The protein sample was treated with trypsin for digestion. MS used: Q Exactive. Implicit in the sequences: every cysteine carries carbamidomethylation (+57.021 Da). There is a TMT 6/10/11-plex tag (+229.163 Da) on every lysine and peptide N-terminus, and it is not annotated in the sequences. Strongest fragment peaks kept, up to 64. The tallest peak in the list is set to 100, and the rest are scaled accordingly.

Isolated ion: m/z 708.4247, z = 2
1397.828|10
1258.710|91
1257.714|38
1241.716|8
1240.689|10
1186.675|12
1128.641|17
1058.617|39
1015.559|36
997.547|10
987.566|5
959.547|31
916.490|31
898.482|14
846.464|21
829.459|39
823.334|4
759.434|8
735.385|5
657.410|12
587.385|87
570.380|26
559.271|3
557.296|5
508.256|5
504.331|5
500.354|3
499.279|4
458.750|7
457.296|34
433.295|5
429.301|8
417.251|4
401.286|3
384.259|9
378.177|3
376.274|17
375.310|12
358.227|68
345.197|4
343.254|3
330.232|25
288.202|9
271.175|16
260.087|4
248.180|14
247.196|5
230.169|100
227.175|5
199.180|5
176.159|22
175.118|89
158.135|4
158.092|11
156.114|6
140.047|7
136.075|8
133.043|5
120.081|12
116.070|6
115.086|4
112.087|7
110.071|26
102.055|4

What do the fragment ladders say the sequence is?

A precursor at m/z 708.4247 with charge 2+ means a neutral mass of 1414.835 Da.

Here is the y series, read from the C-terminus and starting from water plus a proton (19.018):
y1 175.118: +156.100 = R
y2 288.202: +113.084 = L/I
y3 401.286: +113.084 = L/I
y4 500.354: +99.068 = V
y5 587.385: +87.031 = S
y7 759.434: +172.049 = perhaps D + G (order unknown)
y8 846.464: +87.030 = S
y9 959.547: +113.083 = L/I
y10 1058.617: +99.070 = V
Step from the last y ion to MH+: 357.23 = Q with the terminal +229.16

We read the b series from the N-terminus, starting from a proton (1.007):
b1 358.227: +357.220 = Q with the terminal +229.16
b2 457.296: +99.069 = V
b3 570.380: +113.084 = L/I
b4 657.410: +87.030 = S
b6 829.459: +172.049 = perhaps D + G (order unknown)
b7 916.490: +87.031 = S
b8 1015.559: +99.069 = V
b9 1128.641: +113.082 = L/I
b10 1241.716: +113.075 = L/I
The gap from the last b ion to the whole peptide (MH+, less water) is 156.12, which corresponds to R

That gives QVLS{172.049}SVLLR; these steps do not settle the rest. Each L may be isoleucine.

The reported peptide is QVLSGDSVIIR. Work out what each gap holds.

172.049 = GD (calculated 172.048)
Total: 1414.835 Da calculated, 1414.835 Da from the precursor.

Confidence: 0.99
Annotation: 230.169 (cleaved tag), 175.118 (y1), 587.385 (y5), 358.227 (b1), 829.459 (b6), 1058.617 (y10), 1015.559 (b8), 457.296 (b2), 916.490 (b7), 959.547 (y9), 570.380 (b3), 330.232 (a1), 846.464 (y8), 1128.641 (b9), 271.175 (y2-NH3), 898.482 (b7-H2O), 657.410 (b4), 158.092 (y1-NH3), 997.547 (b8-H2O), 384.259 (y3-NH3), 288.202 (y2), 429.301 (a2), 759.434 (y7), 1241.716 (b10), 112.087 (imm. R-NH3), 227.175 (internal II), 987.566 (a8), 199.180 (internal II-CO), 260.087 (internal SGD), 401.286 (y3), 500.354 (y4)